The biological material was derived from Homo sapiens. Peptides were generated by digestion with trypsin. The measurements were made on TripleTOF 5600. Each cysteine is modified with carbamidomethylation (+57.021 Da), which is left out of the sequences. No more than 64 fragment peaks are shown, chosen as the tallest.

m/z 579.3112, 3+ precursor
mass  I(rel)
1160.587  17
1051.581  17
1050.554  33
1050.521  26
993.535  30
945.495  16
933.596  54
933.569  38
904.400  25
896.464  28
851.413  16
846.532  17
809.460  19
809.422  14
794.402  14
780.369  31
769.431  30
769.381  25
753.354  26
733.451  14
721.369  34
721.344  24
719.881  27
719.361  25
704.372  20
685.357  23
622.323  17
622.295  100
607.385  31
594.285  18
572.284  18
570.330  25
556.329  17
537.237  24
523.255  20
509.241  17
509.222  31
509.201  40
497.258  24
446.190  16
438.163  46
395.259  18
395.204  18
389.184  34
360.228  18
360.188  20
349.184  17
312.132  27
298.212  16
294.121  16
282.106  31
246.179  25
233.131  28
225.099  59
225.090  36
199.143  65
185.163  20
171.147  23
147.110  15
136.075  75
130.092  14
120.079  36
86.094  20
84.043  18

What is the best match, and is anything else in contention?
VVVPYQGPSSDYVVVK [firm, 99%]

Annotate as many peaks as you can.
[(147.110, "y1 +K"), (246.179, "y2 +V"), (607.385, "y5 +YVV"), (809.422, "y7 +SD"), (896.464, "y8 +S"), (993.535, "y9 +P"), (497.258, "y9++"), (1050.554, "y10 +G"), (769.381, "y14++"), (199.143, "b2 +VV"), (298.212, "b3 +V"), (395.259, "b4 +P"), (1160.587, "y11-H2O"), (171.147, "a2"), (360.188, "internal VPY"), (84.043, "imm(Q-NH3)"), (136.075, "imm(Y)")]

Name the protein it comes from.
Sortilin-related receptor (SORL1, Q92673), residues 1911 to 1926.